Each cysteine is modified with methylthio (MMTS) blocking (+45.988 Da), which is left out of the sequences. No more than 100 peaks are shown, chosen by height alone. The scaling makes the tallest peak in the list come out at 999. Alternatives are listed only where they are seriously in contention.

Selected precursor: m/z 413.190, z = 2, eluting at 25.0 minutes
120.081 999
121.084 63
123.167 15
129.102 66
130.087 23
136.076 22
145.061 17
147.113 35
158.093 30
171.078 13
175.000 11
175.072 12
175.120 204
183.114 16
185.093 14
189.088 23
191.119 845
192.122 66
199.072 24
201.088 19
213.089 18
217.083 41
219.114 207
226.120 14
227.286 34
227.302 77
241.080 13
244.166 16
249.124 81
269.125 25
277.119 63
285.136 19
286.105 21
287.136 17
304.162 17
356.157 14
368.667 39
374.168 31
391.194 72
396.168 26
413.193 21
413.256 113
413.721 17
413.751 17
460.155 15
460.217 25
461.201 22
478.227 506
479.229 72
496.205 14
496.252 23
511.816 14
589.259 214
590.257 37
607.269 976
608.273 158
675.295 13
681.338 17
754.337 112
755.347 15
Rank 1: AFESSER [secure]
PTMs: none | Molecular formula: C34H52N10O14 | Calculated monoisotopic mass: 824.3664 Da | Share of listed intensity explained: 87% | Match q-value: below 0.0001 | Precursor neutral mass: 824.365 Da | Order not shown by the fragments: none
Fragment assignments:
immonium F 120.081
immonium F isotope 121.084
y1-NH3 158.093
int. SS 175.072
y1 175.120
int. ES-CO 189.088
a2 191.119
a2 isotope 192.122
int. ES-H2O 199.072
int. ES 217.083
b2 219.114
int. FE-CO 249.124
int. FE 277.119
y2-NH3 287.136
y2 304.162
y6-H2O++ 368.667
y3-NH3 374.168
y3 391.194
precursor++ 413.193
y4-H2O 460.217
y4-NH3 461.201
y4 478.227
y4 isotope 479.229
y5-H2O 589.259
y5-H2O isotope 590.257
y5 607.269
y5 isotope 608.273
y6 754.337
y6 isotope 755.347

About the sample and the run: Sampled organism(s): Arabidopsis thaliana. The sample: strain: Col-0; material: seedlings, 7-day-old; extract: streptavidin pull-down of biotinylated proteins, on-bead trypsin digest. Protease: trypsin. Instrument used: Orbitrap Exploris 480. Fragmentation used: HCD.